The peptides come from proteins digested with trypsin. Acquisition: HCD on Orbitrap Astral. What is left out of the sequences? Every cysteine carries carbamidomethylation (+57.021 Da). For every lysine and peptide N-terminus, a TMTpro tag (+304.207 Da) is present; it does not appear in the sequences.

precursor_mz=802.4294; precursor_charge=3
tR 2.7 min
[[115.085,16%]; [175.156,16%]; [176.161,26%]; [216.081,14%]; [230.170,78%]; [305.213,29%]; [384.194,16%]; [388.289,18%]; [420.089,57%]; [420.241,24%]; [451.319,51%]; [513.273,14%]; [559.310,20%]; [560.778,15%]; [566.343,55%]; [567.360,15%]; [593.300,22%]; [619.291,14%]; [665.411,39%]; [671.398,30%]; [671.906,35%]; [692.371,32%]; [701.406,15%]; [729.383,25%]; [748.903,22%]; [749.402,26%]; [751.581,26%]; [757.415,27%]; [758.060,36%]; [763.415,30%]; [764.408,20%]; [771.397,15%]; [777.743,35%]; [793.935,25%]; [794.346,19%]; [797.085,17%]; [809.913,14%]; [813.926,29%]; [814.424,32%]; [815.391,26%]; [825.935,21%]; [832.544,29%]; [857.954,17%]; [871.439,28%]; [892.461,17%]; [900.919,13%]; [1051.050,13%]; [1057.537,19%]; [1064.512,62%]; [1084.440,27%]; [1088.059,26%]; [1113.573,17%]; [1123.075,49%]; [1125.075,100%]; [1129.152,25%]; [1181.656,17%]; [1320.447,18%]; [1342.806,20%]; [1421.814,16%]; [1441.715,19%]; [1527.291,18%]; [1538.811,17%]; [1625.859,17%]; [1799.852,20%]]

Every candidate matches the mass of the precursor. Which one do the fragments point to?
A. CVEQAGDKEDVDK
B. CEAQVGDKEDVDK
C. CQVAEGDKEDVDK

C, sequence CQVAEGDKEDVDK. Matched b and y ion counts: 9 for A, 9 for B and 12 for C.

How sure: almost certain
Labelled peaks:
451.319 y1
566.343 y2
665.411 y3
671.398 y6^2
757.415 y8^2
593.300 b2
692.371 b3
763.415 b4
892.461 b5
1064.512 b7
748.903 b8^2
1625.859 b9
305.213 tag ion
671.906 y6^2 isotope
749.402 b8^2 isotope